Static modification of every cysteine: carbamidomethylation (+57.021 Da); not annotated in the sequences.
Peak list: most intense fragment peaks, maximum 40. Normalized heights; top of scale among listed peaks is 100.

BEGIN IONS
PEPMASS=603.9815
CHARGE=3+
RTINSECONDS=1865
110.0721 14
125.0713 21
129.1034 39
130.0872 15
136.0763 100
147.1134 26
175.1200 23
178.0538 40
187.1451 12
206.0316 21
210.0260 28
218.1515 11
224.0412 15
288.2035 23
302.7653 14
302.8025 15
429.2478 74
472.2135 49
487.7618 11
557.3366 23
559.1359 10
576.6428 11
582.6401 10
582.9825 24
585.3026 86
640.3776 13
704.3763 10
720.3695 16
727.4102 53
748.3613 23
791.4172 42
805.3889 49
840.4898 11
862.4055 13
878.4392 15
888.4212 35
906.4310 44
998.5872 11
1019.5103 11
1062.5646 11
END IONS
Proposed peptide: RGEEIYGTISM(ox)KPNAK (almost certain)
Elemental formula: C77H128N22O26S | Mass error: +7.5 ppm | Share of listed intensity explained: 69% | Cleavages seen: 11 of 15 | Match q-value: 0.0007
Identified fragments:
* 129.1034 = y1-H2O
* 130.0872 = y1-NH3
* 136.0763 = imm. Y
* 147.1134 = y1
* 218.1515 = y2
* 429.2478 = y4
* 472.2135 = b4
* 557.3366 = y5
* 585.3026 = b5
* 640.3776 = y6-CH4SO
* 704.3763 = y6
* 720.3695 = a6
* 727.4102 = y7-CH4SO
* 748.3613 = b6
* 791.4172 = y7
* 805.3889 = b7
* 878.4392 = a8
* 888.4212 = b8-H2O
* 906.4310 = b8
* 1019.5103 = b9
* 1062.5646 = y10

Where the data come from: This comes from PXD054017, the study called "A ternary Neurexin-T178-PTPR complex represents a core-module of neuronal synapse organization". The study covers Mus musculus and Rattus norvegicus. The peptides come from proteins digested with trypsin. The method of fragmentation was HCD.